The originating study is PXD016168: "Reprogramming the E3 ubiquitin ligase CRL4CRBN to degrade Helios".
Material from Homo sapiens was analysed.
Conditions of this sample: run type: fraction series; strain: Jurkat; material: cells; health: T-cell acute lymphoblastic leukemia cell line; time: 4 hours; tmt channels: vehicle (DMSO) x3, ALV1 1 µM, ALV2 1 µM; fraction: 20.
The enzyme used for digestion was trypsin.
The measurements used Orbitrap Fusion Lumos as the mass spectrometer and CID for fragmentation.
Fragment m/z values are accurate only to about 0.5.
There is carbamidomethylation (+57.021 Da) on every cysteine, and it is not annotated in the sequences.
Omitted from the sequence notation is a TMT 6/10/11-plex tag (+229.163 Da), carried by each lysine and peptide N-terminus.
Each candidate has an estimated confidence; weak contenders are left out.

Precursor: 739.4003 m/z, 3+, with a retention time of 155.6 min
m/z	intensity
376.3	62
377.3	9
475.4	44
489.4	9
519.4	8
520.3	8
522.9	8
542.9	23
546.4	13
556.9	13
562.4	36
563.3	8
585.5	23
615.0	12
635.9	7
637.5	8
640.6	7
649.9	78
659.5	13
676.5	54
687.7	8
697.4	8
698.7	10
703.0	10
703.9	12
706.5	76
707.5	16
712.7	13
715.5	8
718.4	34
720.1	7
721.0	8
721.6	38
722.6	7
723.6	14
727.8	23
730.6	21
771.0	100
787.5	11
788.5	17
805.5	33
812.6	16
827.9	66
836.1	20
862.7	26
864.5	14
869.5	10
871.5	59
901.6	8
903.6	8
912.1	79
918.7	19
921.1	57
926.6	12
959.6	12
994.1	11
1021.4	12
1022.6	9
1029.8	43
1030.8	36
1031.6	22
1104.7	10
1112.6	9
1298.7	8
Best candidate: HFNALGGWGELQ(+0.98)NSVK
Match probability: 0.98
Modifications: deamidation on Q12
Intensity explained: 65%
Backbone bonds with an ion: 11 of 15
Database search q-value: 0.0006
Protein match: Leukotriene A-4 hydrolase (LTA4H, P09960)
Species: Homo sapiens
Precursor neutral mass: 2215.179 Da
Assignments: y(1) = 376.3, y(1) isotope = 377.3, y(2) = 475.4, b(8)++ = 556.9, y(3) = 562.4, y(3) isotope = 563.3, b(9)++ = 585.5, b(10)++ = 649.9, y(4)-NH3 = 659.5, y(4) = 676.5, b(11)-H2O++ = 697.4, y(11)++ = 703.0, b(11)++ = 706.5, b(12)++ = 771.0, y(5)-H2O = 787.5, y(5)-NH3 = 788.5, y(5) = 805.5, b(5) = 812.6, b(13)++ = 827.9, b(14)-H2O++ = 862.7, b(6) = 869.5, b(14)++ = 871.5, b(15)-H2O++ = 912.1, y(6) = 918.7, b(15)++ = 921.1, b(7) = 926.6, y(8) = 1104.7, b(8) = 1112.6, b(10) = 1298.7